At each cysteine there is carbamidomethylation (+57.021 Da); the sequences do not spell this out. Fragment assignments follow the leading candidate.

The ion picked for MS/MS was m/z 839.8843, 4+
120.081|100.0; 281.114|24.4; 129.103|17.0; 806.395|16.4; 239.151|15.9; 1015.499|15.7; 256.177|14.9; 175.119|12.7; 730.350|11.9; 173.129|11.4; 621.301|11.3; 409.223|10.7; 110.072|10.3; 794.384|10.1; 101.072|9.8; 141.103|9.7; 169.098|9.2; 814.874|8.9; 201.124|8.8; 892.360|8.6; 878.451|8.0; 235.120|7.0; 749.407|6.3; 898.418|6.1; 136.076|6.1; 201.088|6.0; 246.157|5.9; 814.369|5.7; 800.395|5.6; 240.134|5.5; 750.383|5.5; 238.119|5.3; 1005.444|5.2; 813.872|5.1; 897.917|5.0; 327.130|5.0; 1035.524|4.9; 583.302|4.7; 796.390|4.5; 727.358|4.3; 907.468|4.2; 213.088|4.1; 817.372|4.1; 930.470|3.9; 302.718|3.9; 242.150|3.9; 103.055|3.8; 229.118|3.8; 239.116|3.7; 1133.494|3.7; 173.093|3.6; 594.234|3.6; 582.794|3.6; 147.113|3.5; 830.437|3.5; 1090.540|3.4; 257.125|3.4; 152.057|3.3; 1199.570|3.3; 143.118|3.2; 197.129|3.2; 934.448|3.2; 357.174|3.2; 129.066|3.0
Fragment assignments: 175.119 = y(1) +R, 409.223 = y(3) +FS, 621.301 = y(5) +PD, 749.407 = y(6) +K, 878.451 = y(7) +E, 1015.499 = y(8) +H, 814.874 = y(13)++, 934.448 = y(16)++ +APA, 256.177 = b(2) +VR, 892.360 = b(7), 1005.444 = b(8) +L, 1133.494 = b(9) +Q, 239.151 = b(2)-NH3, 120.081 = b(2)-NH3++, 794.384 = b(7)-H3PO4, 907.468 = b(8)-H3PO4, 1035.524 = b(9)-H3PO4, 141.103 = internal AP-CO, 169.098 = internal AP, 201.124 = internal DL-CO, 213.088 = internal PD, 229.118 = internal DL, 240.134 = internal APA, 242.150 = internal LQ, 257.125 = internal QQ, 327.130 = internal PDN, 101.072 = imm. Q, 110.072 = imm. H
Best match: VRPS(+79.97)QEDLQQLDAPAPDNTWHEKPDFSR
Est. probability: 90%
Other candidates: none close
Precursor error: -5.3 ppm
Share of listed intensity explained: 59%
Bond coverage: 12 of 27
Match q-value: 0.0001
Protein: Uncharacterized protein (NCU06265, Q7SB48)
Protein positions: 175-202
Observed mass: 3355.508 Da

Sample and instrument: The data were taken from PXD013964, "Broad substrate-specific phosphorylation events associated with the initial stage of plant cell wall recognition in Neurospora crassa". The sample was prepared from Neurospora crassa. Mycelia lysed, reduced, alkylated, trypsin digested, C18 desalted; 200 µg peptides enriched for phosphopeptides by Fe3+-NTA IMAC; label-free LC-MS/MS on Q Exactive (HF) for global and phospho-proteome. Sample conditions: strain: FGSC 2489; genotype: wild type; medium: Vogel's salts, pre-grown on 2% sucrose; treatment: glucomannodextrins; dose: 2 mM; time: 2 minute; extract: IMAC phosphopeptide enrichment. Proteins were digested with trypsin.